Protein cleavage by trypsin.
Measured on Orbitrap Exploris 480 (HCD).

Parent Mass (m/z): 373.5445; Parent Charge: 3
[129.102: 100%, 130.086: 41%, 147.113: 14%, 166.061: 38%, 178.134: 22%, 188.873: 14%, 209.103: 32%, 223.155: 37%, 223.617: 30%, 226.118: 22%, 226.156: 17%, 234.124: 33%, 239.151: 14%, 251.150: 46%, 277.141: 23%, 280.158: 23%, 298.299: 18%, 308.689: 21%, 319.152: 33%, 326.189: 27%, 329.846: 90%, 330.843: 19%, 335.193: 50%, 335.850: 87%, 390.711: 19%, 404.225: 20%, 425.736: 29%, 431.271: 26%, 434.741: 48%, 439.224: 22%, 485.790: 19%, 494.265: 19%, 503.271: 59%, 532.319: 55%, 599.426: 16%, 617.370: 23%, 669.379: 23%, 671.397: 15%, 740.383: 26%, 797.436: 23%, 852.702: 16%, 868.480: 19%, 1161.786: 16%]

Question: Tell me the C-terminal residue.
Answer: Lysine, K.

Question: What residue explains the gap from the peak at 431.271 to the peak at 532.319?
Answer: For a gap of 101.048, the match is threonine (T), with residue mass 101.048.

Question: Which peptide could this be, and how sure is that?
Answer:
1. LHAQHTQRK - 0.99

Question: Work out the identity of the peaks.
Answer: 129.10 y1-18 | 130.09 y1-17 | 147.11 y1 | 223.16 a2 | 251.15 b2 | 326.19 y5-18^2 | 335.19 y5^2 | 335.85 y8^3 | 390.71 y6-17^2 | 425.74 y7-18^2 | 431.27 y3 | 434.74 y7^2 | 494.27 y8-18^2 | 503.27 y8^2 | 532.32 y4 | 669.38 y5 | 797.44 y6 | 868.48 y7